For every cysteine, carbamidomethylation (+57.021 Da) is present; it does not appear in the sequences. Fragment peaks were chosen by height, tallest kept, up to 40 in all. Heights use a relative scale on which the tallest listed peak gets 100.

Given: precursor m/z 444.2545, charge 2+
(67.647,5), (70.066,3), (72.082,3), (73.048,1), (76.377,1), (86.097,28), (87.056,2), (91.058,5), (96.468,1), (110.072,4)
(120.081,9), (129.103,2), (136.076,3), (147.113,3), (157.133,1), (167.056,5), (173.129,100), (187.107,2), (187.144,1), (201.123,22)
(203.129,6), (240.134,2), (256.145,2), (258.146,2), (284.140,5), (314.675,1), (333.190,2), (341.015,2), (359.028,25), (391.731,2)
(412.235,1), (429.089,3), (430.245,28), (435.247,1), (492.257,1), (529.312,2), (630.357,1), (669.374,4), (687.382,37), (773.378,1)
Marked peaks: 147.11 y1 +K | 333.19 y2 +W | 430.25 y3 +P | 529.31 y4 +V | 630.36 y5 +T | 687.38 y6 +G | 201.12 b2 +SL | 258.15 b3 +G | 129.10 y1-H2O | 412.24 y3-H2O | 669.37 y6-H2O | 391.73 y7-H2O++ | 240.13 b3-H2O | 173.13 a2 | 435.25 prec-H2O++ | 256.15 internal PW-CO | 284.14 internal PW | 70.07 P immonium | 72.08 V immonium | 86.10 L/I immonium
Top hit: SLGTVPWK - very strong
Modified residues: none
Chemical formula: C42H66N10O11
Calculated mass: 886.4913 Da
Mass error: +3.6 ppm
Intensity explained: 75%
Backbone bonds with an ion: 6 of 7
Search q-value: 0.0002
Taxon: Pristionchus pacificus
Observed mass: 886.494 Da

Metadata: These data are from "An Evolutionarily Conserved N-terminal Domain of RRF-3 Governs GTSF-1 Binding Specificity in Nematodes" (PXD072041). Species listed for the study: Caenorhabditis briggsae and Pristionchus pacificus. Recorded for this sample: material: whole animals (gravid adults); genotype: wild type; treatment: IgG control (rabbit IgG); time: adult; extract: immunoprecipitation. Digested with trypsin. Acquired on Q Exactive Plus with HCD.